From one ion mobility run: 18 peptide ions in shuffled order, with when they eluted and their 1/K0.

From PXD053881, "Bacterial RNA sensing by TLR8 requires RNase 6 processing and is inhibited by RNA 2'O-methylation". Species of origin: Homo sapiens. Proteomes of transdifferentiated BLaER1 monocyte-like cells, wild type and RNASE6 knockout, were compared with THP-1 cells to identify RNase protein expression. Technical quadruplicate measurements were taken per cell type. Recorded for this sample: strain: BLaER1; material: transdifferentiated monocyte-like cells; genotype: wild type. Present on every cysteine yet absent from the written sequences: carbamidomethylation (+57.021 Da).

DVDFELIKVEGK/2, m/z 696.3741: 64.3 min, 1/K0 0.997
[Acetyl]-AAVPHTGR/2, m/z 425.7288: 12.1 min, 1/K0 0.762
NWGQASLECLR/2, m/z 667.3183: 52.8 min, 1/K0 0.931
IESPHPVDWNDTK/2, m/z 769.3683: 30.7 min, 1/K0 0.997
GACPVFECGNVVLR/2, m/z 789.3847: 59.7 min, 1/K0 1.004
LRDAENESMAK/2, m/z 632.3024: 6.8 min, 1/K0 0.927
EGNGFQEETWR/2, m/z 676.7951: 33.6 min, 1/K0 0.928
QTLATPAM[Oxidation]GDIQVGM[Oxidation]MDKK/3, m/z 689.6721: 42.2 min, 1/K0 0.888
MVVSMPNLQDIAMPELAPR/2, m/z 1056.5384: 88.0 min, 1/K0 1.179
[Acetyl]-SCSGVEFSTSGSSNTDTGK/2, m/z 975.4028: 29.0 min, 1/K0 1.107
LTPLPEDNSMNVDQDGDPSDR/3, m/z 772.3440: 51.2 min, 1/K0 0.902
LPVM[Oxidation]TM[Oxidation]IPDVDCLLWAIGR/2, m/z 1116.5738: 92.6 min, 1/K0 1.245
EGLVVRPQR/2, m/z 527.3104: 12.0 min, 1/K0 0.868
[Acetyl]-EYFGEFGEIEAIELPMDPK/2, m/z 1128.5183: 93.4 min, 1/K0 1.239
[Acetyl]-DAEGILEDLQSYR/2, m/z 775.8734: 83.7 min, 1/K0 1.031
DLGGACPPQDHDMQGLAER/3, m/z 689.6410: 39.1 min, 1/K0 0.872
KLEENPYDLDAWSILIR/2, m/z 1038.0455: 85.9 min, 1/K0 1.189
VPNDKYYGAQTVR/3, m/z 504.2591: 15.6 min, 1/K0 0.798